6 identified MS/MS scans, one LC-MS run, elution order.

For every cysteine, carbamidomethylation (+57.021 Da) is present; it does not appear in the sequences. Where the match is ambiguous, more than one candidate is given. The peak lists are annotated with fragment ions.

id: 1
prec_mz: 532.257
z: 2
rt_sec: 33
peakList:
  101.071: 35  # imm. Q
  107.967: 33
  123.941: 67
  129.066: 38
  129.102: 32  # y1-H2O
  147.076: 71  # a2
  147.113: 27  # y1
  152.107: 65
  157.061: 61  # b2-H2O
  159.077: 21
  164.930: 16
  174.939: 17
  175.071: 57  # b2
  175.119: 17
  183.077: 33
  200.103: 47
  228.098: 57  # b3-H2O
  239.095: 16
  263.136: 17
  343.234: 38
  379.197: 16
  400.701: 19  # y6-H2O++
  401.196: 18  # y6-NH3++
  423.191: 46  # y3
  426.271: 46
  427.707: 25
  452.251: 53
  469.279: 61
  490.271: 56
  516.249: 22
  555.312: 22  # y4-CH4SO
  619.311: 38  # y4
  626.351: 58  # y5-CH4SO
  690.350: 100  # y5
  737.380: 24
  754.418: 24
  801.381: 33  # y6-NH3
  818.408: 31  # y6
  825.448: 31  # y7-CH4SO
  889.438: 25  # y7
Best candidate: SSAQAK[+68.0262]M[+15.9949]EK [0.99]
Modified residues: crotonylation on K6 and oxidation on M7; Chemical formula: C43H74N12O17S; Share of listed intensity explained: 50%; Measured neutral mass: 1062.499 Da

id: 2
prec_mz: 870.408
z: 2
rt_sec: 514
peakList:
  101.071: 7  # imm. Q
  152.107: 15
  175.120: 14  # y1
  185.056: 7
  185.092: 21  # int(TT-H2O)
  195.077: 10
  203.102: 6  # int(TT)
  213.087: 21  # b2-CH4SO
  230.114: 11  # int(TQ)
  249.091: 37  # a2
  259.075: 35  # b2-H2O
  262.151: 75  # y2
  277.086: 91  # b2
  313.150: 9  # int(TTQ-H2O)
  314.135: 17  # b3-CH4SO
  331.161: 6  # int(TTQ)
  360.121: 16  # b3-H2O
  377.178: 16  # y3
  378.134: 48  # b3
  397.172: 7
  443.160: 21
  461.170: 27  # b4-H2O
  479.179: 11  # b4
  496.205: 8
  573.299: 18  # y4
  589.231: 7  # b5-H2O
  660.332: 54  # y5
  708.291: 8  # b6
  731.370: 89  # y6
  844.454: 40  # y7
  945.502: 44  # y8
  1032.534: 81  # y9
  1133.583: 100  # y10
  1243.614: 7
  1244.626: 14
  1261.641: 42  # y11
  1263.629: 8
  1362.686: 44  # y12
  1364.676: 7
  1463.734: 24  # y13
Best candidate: M[+15.9949]ETTQTSTIASK[+68.0262]DSR [0.99]
Modified residues: oxidation on M1 and crotonylation on K12; Chemical formula: C69H118N20O30S; Share of listed intensity explained: 91%; Measured neutral mass: 1738.801 Da

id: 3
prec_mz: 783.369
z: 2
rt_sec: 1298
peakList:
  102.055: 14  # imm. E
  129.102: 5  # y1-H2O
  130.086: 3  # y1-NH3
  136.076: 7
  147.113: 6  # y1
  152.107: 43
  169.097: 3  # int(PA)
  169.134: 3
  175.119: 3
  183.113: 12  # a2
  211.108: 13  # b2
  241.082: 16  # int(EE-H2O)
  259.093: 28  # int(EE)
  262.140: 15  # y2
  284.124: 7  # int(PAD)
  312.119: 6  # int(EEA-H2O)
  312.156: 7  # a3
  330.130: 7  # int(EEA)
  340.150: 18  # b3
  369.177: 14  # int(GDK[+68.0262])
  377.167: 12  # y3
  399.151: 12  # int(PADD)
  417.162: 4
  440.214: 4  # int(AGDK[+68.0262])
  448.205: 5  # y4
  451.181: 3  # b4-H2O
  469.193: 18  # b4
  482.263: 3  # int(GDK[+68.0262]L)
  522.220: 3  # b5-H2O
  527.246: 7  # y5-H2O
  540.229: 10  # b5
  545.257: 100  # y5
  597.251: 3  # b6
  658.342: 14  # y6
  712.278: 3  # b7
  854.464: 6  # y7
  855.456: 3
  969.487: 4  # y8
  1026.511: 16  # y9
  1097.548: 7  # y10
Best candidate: [-17.0265]-QVEEAGDK[+68.0262]LPADDK [0.99]
Modified residues: cyclisation to pyroglutamate on the N-terminus and crotonylation on K8; Chemical formula: C67H104N16O27; Share of listed intensity explained: 87%; Measured neutral mass: 1564.723 Da

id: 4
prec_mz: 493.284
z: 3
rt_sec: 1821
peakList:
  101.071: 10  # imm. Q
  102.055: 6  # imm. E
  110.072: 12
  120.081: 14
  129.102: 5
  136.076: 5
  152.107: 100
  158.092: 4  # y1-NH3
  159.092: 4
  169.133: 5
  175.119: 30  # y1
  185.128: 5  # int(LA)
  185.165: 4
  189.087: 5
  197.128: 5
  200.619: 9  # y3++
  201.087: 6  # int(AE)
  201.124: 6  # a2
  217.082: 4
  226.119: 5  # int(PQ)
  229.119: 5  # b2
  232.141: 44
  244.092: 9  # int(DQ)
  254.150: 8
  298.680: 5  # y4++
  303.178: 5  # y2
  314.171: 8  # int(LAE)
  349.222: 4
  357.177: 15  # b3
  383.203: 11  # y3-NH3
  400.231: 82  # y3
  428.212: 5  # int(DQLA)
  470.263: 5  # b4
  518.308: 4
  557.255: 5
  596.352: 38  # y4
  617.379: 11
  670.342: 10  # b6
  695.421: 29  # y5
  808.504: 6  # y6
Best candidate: LDQLAEIVK[+68.0262]PQR [0.99]
Modified residues: crotonylation on K9; Chemical formula: C66H112N18O20; Share of listed intensity explained: 57%; Measured neutral mass: 1476.830 Da

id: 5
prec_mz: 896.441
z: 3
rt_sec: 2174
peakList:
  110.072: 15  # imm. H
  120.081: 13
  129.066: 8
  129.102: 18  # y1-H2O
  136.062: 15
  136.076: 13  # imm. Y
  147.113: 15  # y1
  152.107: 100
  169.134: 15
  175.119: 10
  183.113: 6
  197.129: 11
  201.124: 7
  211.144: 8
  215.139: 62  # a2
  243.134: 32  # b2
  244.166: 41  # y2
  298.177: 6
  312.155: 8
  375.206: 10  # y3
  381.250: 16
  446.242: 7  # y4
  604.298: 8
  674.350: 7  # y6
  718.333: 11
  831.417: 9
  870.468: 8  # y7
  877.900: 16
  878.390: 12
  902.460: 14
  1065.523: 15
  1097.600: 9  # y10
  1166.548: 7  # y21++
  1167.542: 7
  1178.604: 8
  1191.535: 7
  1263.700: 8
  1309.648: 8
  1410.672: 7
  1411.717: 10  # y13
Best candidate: EILSEM[+15.9949]GYTHVENAGGLK[+68.0262]DIAMPK [0.90]
Modified residues: oxidation on M6 and crotonylation on K18; Chemical formula: C117H187N29O39S2; Share of listed intensity explained: 42%; Measured neutral mass: 2686.301 Da

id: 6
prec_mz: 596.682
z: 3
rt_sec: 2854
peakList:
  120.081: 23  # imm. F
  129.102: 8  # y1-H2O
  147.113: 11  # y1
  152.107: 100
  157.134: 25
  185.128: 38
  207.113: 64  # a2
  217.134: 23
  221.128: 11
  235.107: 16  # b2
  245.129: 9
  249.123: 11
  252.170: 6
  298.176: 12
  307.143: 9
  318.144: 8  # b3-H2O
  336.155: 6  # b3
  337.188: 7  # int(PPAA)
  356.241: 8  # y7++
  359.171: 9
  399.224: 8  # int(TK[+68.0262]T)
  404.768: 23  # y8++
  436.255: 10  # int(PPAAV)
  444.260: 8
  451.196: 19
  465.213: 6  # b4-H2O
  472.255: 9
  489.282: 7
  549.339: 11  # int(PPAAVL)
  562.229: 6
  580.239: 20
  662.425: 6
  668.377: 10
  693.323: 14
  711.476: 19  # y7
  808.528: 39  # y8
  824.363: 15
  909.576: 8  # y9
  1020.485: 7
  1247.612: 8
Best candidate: SFTFVTK[+68.0262]TPPAAVLLK [0.90]
Modified residues: crotonylation on K7; Chemical formula: C87H138N18O22; Share of listed intensity explained: 42%; Measured neutral mass: 1787.024 Da

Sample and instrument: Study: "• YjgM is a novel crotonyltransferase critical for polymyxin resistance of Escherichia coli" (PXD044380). Species: Escherichia coli. Experimental condition: material: whole-cell protein; genotype: wild type; extract: crotonyl-lysine peptide enrichment. Peptides were produced with trypsin as the protease. Peptides were fragmented with HCD and the spectra were recorded on Q Exactive.